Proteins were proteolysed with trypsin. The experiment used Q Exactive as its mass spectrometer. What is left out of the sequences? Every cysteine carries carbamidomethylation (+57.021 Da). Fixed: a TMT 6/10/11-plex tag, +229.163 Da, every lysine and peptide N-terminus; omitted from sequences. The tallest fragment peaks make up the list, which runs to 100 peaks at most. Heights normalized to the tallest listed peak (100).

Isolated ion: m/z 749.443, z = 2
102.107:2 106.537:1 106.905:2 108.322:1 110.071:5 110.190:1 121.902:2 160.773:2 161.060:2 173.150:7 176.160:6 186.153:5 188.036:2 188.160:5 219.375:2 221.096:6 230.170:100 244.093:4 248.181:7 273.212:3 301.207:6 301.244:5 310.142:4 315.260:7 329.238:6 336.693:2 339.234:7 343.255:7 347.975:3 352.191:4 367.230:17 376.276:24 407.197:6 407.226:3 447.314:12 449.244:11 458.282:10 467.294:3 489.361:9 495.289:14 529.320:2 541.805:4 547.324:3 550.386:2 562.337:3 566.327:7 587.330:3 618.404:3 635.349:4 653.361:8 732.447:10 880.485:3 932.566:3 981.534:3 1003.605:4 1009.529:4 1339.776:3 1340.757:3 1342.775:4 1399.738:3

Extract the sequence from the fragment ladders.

The precursor sits at m/z 749.443 with charge 2+, so the neutral mass is 1496.871 Da.

The y-ion series, read from the C-terminus, with a start of 19.018 (water plus a proton):
y1 376.276: +357.258 = K(+229.16)
y2 489.361: +113.085 = L/I
y3 618.404: +129.043 = E
y4 732.447: +114.043 = N
y6 932.566: +200.119 = a gap consistent with L/I + S, or T + V
y7 1003.605: +71.039 = A
Delta (MH+ - last y): 494.27 = a gap consistent with H + Q, after taking off the terminal +229.16

b series from the N-terminal end, starting value H+ (1.007):
b1 367.230: +366.223 = H with the terminal +229.16
b2 495.289: +128.059 = Q
b3 566.327: +71.038 = A
b4 653.361: +87.034 = S
b6 880.485: +227.124 = a gap consistent with A + R, or L/I + N, or Q + V
b7 1009.529: +129.044 = E
Remainder from the last b ion to MH+ minus water: 470.34 = a gap consistent with K(+229.16) + L/I

From b 653.361, y 732.447 and the neutral mass: 113.08 = L/I

Spectrum assigned to HQASINELK (calc. 1496.872 Da). The steps do not tell L from I, so the letters chosen there are not shown by the ladders.

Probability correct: 0.99
Fragment ions:
376.276	y1
489.361	y2
618.404	y3
732.447	y4
932.566	y6
1003.605	y7
367.230	b1
495.289	b2
566.327	b3
653.361	b4
880.485	b6
1009.529	b7
635.349	b4-18
339.234	a1
467.294	a2
981.534	a7
110.071	Imm-H
230.170	tag ion